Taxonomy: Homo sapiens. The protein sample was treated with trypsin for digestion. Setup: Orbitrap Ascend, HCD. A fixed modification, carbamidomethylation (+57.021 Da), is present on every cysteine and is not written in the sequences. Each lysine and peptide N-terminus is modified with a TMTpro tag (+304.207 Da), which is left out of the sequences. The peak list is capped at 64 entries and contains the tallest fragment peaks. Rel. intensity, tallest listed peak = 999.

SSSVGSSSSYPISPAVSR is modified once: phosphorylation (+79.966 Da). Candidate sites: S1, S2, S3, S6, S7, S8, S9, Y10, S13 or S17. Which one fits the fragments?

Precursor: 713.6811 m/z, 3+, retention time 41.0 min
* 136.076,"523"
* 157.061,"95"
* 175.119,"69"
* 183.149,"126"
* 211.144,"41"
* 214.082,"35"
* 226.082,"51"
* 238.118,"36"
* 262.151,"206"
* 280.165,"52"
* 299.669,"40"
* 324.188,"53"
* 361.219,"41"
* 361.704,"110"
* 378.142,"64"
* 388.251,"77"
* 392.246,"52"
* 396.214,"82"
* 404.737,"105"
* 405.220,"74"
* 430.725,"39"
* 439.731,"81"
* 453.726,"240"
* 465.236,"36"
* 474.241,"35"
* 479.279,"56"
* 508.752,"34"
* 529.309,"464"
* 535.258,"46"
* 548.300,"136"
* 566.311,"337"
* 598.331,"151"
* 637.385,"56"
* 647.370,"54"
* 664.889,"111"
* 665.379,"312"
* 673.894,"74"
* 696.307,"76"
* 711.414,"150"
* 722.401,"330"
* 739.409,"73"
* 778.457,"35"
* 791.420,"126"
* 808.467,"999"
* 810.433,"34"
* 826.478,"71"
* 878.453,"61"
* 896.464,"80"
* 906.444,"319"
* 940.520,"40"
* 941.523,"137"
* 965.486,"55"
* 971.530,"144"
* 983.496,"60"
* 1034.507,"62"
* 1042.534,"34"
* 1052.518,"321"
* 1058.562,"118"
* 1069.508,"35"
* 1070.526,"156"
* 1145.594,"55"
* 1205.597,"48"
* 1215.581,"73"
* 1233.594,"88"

Modified at S13: SSSVGSSSSYPIS[Phospho]PAVSR. Ion evidence (y8 2+ at 453.726, y8 at 906.444 and b10 at 1233.594) fits S13, not Y10. A fit to y8 2+ at 453.726, y8 at 906.444 and b9 at 1070.526 is obtained with S13 and not with S9. On the basis of y2 at 262.151, y3 at 361.219 and y5 at 529.309, the site that fits is S13, not S17.

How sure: confident, 99%
Assigned peaks: 175.119 y1, 262.151 y2, 361.219 y3, 529.309 y5, 696.307 y6, 906.444 y8, 453.726 y8 2+, 1069.508 y9, 535.258 y9 2+, 392.246 b1, 479.279 b2, 566.311 b3, 665.379 b4, 722.401 b5, 896.464 b7, 983.496 b8, 1070.526 b9, 1233.594 b10, 598.331 y6-H3PO4, 299.669 y6-H3PO4 2+, 711.414 y7-H3PO4, 808.467 y8-H3PO4, 404.737 y8-H3PO4 2+, 971.530 y9-H3PO4, 1058.562 y10-H3PO4, 1145.594 y11-H3PO4, 548.300 b3-H2O, 647.370 b4-H2O, 791.420 b6-H2O, 878.453 b7-H2O, 965.486 b8-H2O, 1052.518 b9-H2O, 1215.581 b10-H2O, 637.385 a4, 1042.534 a9, 1205.597 a10, 183.149 internal PI-CO, 211.144 internal PI, 378.142 internal PIS[Phospho], 136.076 imm(Y)